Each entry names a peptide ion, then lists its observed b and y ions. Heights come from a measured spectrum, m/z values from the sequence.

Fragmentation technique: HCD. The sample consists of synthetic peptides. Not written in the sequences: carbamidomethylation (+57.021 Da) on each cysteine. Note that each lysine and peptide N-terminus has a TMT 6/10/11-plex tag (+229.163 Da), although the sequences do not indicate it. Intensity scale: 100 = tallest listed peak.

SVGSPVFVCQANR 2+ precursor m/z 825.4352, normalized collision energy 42
175.119 | 56.01 y1
289.162 | 10.00 y2
317.202 | 100.00 b1
360.199 | 12.00 y3
416.271 | 34.01 b2
473.292 | 43.99 b3
488.258 | 18.01 y4
560.324 | 77.00 b4
648.288 | 14.00 y5
657.377 | 5.00 b5
747.357 | 11.00 y6
756.445 | 72.02 b6
894.425 | 12.00 y7
903.514 | 34.01 b7
993.493 | 4.00 y8
1002.582 | 8.00 b8
1090.546 | 22.00 y9
1162.613 | 2.00 b9
1177.578 | 4.00 y10
1234.600 | 14.00 y11
1333.668 | 7.00 y12
1475.751 | 5.00 b12

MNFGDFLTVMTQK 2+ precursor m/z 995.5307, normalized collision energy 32
361.211 | 37.99 b1
376.276 | 71.00 y1
475.254 | 30.00 b2
504.334 | 33.01 y2
605.382 | 43.99 y3
622.322 | 21.00 b3
679.344 | 11.00 b4
736.422 | 54.00 y4
794.370 | 100.00 b5
835.491 | 25.00 y5
936.539 | 46.00 y6
941.439 | 27.00 b6
1049.623 | 20.00 y7
1054.523 | 37.99 b7
1155.571 | 25.00 b8
1196.691 | 72.02 y8
1254.639 | 26.00 b9
1311.718 | 12.00 y9
1368.740 | 28.00 y10
1385.679 | 20.00 b10
1486.727 | 12.00 b11
1515.808 | 16.00 y11
1614.786 | 13.00 b12
1629.851 | 20.00 y12

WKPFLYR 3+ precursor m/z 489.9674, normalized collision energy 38
175.119 | 85.01 y1
338.182 | 7.00 y2
348.197 | 2.00 y5(2+)
387.257 | 68.99 b2(2+)
416.250 | 20.00 b1
435.784 | 5.00 b3(2+)
451.266 | 6.00 y3
509.318 | 100.00 b4(2+)
526.826 | 33.01 y6(2+)
565.860 | 68.02 b5(2+)
598.335 | 6.00 y4
647.392 | 27.00 b6(2+)
695.388 | 45.00 y5
773.507 | 3.00 b2
1017.629 | 1.00 b4
1052.645 | 2.00 y6
1130.713 | 1.00 b5

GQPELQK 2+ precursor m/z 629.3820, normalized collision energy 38
287.192 | 35.01 b1
376.276 | 48.00 y1
415.250 | 100.00 b2
504.334 | 30.00 y2
617.418 | 31.01 y3
641.346 | 36.01 b4
746.461 | 7.00 y4
754.430 | 11.00 b5
843.514 | 97.02 y5
882.488 | 17.00 b6

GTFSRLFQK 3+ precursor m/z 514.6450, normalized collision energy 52
287.192 | 36.01 b1
376.276 | 70.02 y1
388.239 | 100.00 b2
389.724 | 11.00 b5(2+)
504.334 | 31.01 y2
535.308 | 54.98 b3
622.340 | 27.00 b4
651.403 | 18.99 y3
764.487 | 5.00 y4